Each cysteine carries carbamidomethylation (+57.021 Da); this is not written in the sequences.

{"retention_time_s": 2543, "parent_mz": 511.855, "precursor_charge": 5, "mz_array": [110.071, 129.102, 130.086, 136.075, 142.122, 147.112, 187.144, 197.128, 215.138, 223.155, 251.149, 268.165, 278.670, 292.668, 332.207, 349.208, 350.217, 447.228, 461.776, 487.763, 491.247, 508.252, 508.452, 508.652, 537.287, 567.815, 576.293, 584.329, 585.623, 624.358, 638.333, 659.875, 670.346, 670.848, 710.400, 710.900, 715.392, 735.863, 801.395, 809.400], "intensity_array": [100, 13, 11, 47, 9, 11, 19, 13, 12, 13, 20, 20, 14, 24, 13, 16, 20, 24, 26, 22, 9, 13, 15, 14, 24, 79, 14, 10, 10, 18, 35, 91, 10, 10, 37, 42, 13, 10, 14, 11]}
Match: HLVPHLYNLHDMFHYTSTTTK - 99%
Modifications: none
Formula: C117H171N31O32S
Calculated mass: 2554.2427 Da
Share of listed intensity explained: 56%
Cleavages seen: 12 of 20
From protein: Neuroligin-3 (NLGN3, Q9NZ94)
Position in protein: 626-646
Observed mass: 2554.239 Da
Order not shown by the fragments: H1-L2, P4-H5, L6-N8, L9-D11, S17-T18
Peak labels: 110.071 -> immonium H | 136.075 -> immonium Y | 638.333 -> y6 | 292.668 -> b5²⁺ | 537.287 -> y5 | 447.228 -> b11³⁺ | 487.763 -> b8²⁺ | 251.149 -> b2 | 350.217 -> b3 | 349.208 -> y3 | 508.452 -> prec-NH3⁵⁺ | 508.652 -> prec-NH3⁵⁺ iso1 | 801.395 -> y7 | 197.128 -> int. VP | 332.207 -> b3-H2O | 508.252 -> prec-H2O⁵⁺ | 223.155 -> a2 | 129.102 -> y1-H2O | 147.112 -> y1 | 809.400 -> b13²⁺ | 130.086 -> y1-NH3 | 585.623 -> b14³⁺ | 735.863 -> b12²⁺ | 670.848 -> b11²⁺ iso1 | 670.346 -> b11²⁺ | 584.329 -> b5

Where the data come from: Origin (species): Homo sapiens. The proteins had been digested by trypsin. These are HCD spectra.